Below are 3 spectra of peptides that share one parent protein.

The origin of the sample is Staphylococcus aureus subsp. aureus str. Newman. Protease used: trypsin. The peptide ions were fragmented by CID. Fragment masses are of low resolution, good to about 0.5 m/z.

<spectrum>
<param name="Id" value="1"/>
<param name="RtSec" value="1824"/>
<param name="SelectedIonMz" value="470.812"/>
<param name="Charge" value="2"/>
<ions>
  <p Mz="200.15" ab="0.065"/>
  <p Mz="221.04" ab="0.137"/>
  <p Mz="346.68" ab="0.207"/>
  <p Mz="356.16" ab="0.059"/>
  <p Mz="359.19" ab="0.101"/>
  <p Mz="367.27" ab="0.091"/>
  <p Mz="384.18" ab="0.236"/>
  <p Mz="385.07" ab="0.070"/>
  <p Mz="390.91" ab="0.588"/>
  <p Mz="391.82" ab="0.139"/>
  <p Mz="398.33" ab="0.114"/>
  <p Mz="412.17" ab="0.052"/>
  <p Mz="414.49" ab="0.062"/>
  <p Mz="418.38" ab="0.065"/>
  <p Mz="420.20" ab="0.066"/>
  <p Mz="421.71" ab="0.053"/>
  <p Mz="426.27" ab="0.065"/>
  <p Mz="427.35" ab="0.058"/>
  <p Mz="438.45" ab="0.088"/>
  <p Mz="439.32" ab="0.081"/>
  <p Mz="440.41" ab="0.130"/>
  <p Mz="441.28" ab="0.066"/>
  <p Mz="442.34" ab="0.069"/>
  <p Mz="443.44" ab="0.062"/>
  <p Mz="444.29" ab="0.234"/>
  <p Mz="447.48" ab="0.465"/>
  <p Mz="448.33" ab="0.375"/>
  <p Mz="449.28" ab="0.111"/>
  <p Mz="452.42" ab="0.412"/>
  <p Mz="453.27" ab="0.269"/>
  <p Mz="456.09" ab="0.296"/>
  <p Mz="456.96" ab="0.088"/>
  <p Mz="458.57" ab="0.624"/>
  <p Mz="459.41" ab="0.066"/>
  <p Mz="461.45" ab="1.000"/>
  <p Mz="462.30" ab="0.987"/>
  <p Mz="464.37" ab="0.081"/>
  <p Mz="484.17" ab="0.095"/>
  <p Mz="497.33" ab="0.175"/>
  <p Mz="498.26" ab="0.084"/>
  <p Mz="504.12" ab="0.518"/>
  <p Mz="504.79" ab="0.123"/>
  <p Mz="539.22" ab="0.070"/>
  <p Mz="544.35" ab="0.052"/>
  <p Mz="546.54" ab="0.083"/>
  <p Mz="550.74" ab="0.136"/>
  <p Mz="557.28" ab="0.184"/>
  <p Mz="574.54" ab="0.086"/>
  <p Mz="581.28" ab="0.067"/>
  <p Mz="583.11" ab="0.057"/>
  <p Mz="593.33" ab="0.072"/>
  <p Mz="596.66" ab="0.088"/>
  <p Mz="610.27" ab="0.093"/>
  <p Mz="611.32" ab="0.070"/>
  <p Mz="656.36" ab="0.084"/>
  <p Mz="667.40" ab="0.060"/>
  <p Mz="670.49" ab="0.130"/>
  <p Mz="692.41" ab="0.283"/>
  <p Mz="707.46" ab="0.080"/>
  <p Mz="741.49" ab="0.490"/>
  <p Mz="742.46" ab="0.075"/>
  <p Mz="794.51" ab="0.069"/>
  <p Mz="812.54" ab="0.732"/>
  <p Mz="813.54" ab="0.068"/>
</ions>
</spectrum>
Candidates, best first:
* KAAILPLSK (99%)
Matched peaks: prec-H2O++ 461.45 | y8 812.54 | y7 741.49 | b4 384.18 | y4 444.29 | y5 557.28 | b5 497.33 | y6 670.49 | b4-NH3 367.27 | b7 707.46 | y7 M+1 742.46 | b4 M+1 385.07 | y8 M+1 813.54 | y4-H2O 426.27 | b2 200.15

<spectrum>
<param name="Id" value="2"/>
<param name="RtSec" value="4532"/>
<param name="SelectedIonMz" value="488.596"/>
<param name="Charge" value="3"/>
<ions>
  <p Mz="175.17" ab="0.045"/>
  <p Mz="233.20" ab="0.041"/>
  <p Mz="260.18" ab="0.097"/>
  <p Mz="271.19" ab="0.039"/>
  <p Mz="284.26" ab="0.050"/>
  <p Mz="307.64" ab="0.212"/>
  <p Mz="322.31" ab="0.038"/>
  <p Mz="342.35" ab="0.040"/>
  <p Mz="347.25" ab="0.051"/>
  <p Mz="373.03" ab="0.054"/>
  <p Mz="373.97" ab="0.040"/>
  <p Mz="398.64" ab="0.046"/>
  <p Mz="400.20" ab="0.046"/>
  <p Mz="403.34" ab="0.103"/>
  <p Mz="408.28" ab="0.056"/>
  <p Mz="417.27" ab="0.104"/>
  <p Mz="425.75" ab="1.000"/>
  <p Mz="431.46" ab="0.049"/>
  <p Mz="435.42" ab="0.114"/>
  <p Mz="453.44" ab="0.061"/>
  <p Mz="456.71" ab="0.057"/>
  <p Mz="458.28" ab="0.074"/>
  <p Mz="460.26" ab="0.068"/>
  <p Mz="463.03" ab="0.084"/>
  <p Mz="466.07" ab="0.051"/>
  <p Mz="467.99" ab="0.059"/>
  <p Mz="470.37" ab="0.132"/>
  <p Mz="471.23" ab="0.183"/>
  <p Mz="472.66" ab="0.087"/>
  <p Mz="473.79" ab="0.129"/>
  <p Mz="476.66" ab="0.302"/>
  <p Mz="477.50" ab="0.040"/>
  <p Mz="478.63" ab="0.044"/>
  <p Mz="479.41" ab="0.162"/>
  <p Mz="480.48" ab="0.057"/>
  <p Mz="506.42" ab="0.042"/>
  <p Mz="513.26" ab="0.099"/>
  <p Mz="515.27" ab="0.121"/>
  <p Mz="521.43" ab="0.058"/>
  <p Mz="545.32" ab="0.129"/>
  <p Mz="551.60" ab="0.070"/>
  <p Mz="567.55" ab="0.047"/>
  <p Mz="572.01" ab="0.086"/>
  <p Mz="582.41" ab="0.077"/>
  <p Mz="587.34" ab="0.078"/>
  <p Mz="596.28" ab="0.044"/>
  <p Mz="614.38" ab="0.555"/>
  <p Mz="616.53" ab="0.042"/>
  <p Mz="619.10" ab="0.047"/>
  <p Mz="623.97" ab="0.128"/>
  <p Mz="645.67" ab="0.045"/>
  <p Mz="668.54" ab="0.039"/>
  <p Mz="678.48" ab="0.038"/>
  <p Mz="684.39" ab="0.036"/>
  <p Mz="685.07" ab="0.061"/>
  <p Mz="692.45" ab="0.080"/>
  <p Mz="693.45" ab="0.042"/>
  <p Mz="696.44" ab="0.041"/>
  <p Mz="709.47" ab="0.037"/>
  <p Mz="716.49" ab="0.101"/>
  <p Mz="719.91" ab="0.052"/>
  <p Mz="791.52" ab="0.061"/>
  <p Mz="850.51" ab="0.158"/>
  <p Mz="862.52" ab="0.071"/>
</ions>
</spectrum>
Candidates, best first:
* RNEITPGNFIFR (99%)
Matched peaks: y7++ 425.75 | b5 614.38 | y8++ 476.66 | b5++ 307.64 | y7 850.51 | b9++ 515.27 | y3 435.42 | b4 513.26 | b10++ 572.01 | y4 582.41 | b3 400.20 | y1 175.17 | y5 696.44 | b2 271.19 | y2 322.31

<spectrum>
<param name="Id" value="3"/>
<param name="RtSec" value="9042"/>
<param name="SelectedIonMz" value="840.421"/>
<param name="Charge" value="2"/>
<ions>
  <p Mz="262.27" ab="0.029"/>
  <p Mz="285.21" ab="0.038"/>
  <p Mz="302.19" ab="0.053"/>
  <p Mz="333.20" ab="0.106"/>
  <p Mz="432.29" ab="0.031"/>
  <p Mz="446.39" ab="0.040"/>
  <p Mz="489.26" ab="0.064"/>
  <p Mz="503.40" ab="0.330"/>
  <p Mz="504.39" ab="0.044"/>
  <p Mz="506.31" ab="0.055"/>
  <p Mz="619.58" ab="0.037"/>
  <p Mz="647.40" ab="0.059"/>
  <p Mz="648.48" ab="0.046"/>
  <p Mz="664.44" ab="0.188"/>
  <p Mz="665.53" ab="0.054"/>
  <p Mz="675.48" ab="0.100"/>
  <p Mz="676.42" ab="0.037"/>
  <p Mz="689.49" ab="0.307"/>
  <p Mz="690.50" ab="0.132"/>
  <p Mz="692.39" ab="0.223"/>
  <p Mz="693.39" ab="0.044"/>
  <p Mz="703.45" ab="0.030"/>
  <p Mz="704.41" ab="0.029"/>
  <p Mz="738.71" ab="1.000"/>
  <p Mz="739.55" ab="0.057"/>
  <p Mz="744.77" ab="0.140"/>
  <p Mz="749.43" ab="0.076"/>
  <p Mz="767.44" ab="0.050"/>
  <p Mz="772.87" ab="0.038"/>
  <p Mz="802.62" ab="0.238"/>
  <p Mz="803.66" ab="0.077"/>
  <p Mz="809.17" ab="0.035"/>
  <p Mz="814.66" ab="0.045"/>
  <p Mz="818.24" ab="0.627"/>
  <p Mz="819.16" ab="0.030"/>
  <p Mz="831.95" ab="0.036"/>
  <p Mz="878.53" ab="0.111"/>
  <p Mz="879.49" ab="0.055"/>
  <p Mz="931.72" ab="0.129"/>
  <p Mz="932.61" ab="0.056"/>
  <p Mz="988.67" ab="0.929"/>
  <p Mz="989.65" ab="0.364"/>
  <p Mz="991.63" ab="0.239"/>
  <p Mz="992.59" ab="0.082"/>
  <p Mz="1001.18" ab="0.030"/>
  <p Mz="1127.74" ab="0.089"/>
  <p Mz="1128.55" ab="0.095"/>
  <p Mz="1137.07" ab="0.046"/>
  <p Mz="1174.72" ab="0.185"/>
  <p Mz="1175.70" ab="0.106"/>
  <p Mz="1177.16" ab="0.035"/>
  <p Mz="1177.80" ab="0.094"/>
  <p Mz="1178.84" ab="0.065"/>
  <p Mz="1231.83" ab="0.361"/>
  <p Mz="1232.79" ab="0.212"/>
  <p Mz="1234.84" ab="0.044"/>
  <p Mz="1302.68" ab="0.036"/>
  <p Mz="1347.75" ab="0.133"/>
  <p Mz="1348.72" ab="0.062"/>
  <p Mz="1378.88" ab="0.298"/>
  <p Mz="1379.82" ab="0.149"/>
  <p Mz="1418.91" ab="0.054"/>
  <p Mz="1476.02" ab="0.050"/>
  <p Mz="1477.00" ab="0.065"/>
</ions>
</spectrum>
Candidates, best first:
* [Carbamidomethyl]-FPFGWGELWGIASR (90%)
Matched peaks: y13++ 738.71 | y9 988.67 | y9 M+1 989.65 | y11 1231.83 | y5 503.40 | y6 689.49 | y12 1378.88 | b8 991.63 | y7 802.62 | b5 692.39 | y11 M+1 1232.79 | a5 664.44 | y10 1174.72 | y12 M+1 1379.82 | b11 1347.75 | y6 M+1 690.50 | y8 931.72 | b7 878.53 | y3 333.20 | y10 M+1 1175.70 | b5-NH3 675.48 | b9 1177.80 | b8 M+1 992.59 | y7 M+1 803.66 | b6 749.43 | b9 M+1 1178.84 | b11 M+1 1348.72 | y8 M+1 932.61 | b7 M+1 879.49 | b4 506.31 | b12 1418.91 | b2 302.19 | y13 1476.02 | b5 M+1 693.39 | b10 1234.84 | y5 M+1 504.39 | y4 446.39 | b5-NH3 M+1 676.42 | b3-NH3 432.29 | y2 262.27

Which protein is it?
Glycine--tRNA ligase (glyQS, A6QHA8).

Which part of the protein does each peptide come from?
RNEITPGNFIFR (206-217), FPFGWGELWGIASR (284-297), KAAILPLSK (372-380).

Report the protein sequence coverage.
Sequence coverage is 8% (35 of 463 residues).